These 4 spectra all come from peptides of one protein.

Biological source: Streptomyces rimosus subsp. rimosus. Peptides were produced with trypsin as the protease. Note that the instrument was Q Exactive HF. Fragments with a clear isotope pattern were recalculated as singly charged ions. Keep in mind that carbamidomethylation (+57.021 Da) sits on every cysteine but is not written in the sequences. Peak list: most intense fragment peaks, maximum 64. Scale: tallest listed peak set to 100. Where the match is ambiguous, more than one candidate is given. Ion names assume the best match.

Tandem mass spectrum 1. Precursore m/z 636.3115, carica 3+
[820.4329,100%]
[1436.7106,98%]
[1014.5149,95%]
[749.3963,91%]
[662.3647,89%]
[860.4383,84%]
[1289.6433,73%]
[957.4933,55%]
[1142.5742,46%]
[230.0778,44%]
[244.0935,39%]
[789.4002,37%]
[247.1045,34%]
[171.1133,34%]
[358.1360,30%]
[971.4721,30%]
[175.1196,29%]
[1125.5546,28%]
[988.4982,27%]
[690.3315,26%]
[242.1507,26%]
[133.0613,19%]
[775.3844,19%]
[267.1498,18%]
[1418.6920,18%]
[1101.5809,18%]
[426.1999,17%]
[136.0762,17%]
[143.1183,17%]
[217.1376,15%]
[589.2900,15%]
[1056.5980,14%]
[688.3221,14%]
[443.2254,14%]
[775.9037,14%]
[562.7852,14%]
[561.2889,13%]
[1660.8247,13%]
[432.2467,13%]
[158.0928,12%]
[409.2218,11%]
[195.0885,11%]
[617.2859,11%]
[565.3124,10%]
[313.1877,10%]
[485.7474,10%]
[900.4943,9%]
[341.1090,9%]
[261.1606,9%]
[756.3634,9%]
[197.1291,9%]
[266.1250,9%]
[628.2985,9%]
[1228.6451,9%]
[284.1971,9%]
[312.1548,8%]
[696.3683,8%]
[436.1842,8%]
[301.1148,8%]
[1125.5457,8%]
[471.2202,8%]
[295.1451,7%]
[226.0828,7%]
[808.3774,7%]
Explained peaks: immonium Y (136.0762), y1-NH3+ (158.0928), y1+ (175.1196), internal-GH (195.0885), b3+ (230.0778), internal-QI (242.1507), internal-DQ (244.0935), internal-IF (261.1606), internal-GHA (266.1250), internal-FF-CO (267.1498), internal-FF (295.1451), internal-GDQ (301.1148), b4-NH3+ (341.1090), b4+ (358.1360), y3+ (409.2218), a5+ (443.2254), b5+ (471.2202), y11-H2O++ (562.7852), y5+ (565.3124), y6+ (662.3647), y7+ (749.3963), y8+ (820.4329), y9+ (957.4933), y10+ (1014.5149), y11-NH3+ (1125.5457), y11+ (1142.5742), y12+ (1289.6433), y13-H2O+ (1418.6920), y13+ (1436.7106), y15-NH3+ (1660.8247)
Top candidate: GGDQIFFQGHASPGVYAR [99%]

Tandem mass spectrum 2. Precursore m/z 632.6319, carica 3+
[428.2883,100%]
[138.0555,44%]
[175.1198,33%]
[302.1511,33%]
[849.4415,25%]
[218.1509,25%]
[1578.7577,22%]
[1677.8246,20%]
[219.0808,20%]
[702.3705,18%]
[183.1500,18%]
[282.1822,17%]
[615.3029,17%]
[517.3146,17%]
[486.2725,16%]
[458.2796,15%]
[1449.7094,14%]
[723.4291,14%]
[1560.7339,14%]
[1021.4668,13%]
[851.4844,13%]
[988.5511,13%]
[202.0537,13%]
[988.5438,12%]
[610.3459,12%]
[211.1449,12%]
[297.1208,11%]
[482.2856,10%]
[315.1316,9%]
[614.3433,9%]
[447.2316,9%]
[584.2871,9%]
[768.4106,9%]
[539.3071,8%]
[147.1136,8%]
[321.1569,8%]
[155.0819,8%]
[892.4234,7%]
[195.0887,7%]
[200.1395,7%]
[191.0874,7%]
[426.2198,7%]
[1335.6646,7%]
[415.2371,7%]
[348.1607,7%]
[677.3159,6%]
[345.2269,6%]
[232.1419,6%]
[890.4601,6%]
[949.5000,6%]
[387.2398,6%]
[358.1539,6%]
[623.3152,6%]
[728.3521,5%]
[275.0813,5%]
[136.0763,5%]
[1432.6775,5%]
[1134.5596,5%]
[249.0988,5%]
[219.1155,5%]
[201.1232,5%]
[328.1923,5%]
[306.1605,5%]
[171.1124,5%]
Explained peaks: b2-CH4SO+ (155.0819), y1+ (175.1198), a2+ (191.0874), b2+ (219.0808), y2+ (232.1419), y3+ (345.2269), y4+ (482.2856), y5+ (610.3459), y6+ (723.4291), y7+ (851.4844), y8+ (988.5438), y11+ (1335.6646), y12-NH3+ (1432.6775), y12+ (1449.7094), y13-H2O+ (1560.7339), y13+ (1578.7577), y14+ (1677.8246)
Top candidate: AM[+15.9949]VENMTDHQIQHLGR [99%]

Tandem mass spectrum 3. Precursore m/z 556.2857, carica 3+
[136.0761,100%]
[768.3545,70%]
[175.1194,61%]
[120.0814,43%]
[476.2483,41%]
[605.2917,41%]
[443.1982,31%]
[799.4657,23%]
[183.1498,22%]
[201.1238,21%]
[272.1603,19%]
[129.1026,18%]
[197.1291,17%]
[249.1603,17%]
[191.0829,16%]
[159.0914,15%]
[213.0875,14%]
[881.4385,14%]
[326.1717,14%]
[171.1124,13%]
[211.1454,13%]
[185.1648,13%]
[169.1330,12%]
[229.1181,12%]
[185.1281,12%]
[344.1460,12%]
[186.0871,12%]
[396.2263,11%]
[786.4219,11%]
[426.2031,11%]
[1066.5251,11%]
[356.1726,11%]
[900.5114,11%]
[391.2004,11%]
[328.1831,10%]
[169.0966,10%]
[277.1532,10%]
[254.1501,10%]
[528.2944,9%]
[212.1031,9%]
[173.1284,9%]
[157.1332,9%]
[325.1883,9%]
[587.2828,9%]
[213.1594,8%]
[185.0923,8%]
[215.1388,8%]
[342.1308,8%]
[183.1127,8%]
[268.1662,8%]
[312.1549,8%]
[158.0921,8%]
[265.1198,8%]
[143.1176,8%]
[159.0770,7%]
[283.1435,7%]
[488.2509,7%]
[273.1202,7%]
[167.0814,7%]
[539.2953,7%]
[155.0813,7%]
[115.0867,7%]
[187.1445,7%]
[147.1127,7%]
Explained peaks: immonium Y (136.0761), internal-LG-CO (143.1176), y1-NH3+ (158.0921), internal-LG (171.1124), y1+ (175.1194), internal-PL-CO (183.1498), internal-GQ (186.0871), internal-PL (211.1454), internal-NP (212.1031), a2+ (249.1603), internal-PLG (268.1662), y2-NH3+ (273.1202), b2+ (277.1532), internal-NPL (325.1883), b3+ (391.2004), internal-PLGQ (396.2263), y4+ (476.2483), b4+ (488.2509), y5-H2O+ (587.2828), y5+ (605.2917), y6+ (768.3545), b7+ (786.4219), y7+ (881.4385), y9+ (1066.5251)
Top candidate: IYNPLGQIYESVDR [99%]

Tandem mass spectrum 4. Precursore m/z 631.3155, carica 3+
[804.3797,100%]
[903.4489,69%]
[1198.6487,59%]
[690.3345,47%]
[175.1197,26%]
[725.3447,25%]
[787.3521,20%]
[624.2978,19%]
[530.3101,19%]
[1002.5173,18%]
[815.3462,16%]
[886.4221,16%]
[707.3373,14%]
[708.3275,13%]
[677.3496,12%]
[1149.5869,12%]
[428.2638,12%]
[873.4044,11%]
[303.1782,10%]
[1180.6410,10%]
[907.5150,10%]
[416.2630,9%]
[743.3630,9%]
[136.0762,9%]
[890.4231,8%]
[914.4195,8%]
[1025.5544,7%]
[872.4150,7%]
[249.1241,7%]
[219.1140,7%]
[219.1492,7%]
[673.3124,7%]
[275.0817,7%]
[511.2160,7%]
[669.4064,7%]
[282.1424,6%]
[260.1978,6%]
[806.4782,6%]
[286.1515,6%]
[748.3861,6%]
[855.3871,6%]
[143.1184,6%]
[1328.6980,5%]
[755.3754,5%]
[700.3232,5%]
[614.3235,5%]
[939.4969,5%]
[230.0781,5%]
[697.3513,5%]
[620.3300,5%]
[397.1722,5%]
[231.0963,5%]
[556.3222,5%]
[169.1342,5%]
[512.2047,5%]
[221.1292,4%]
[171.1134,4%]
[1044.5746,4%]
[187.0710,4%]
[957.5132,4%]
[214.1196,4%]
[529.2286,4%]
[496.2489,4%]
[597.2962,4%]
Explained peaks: internal-GL-CO (143.1184), internal-GL (171.1134), y1+ (175.1197), b2+ (187.0710), internal-VN (214.1196), internal-TF-CO (221.1292), internal-DN (230.0781), internal-TF (249.1241), internal-NC (275.0817), b3-H2O+ (282.1424), y2-NH3+ (286.1515), y2+ (303.1782), b4-H2O+ (397.1722), y3+ (416.2630), b5-H2O+ (511.2160), b5-NH3+ (512.2047), b5+ (529.2286), y4+ (530.3101), b6-H2O+ (624.2978), y5-NH3+ (673.3124), y5+ (690.3345), b7-H2O+ (725.3447), b7+ (743.3630), y6-NH3+ (787.3521), y6+ (804.3797), b8-H2O+ (872.4150), b8-NH3+ (873.4044), y7-NH3+ (886.4221), b8+ (890.4231), y7+ (903.4489), y8+ (1002.5173), y9+ (1149.5869)
Top candidate: EGLDNLTFVVNCNLQR [99%]

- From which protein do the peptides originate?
  Pyruvate dehydrogenase E1 component (aceE1, A0ABY3Z6V9).

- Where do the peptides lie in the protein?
  GGDQIFFQGHASPGVYAR (146-163), EGLDNLTFVVNCNLQR (263-278), AMVENMTDHQIQHLGR (361-376), IYNPLGQIYESVDR (554-567).

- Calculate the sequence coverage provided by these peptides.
  The sequence coverage is 64 of 910 residues, equal to 7%.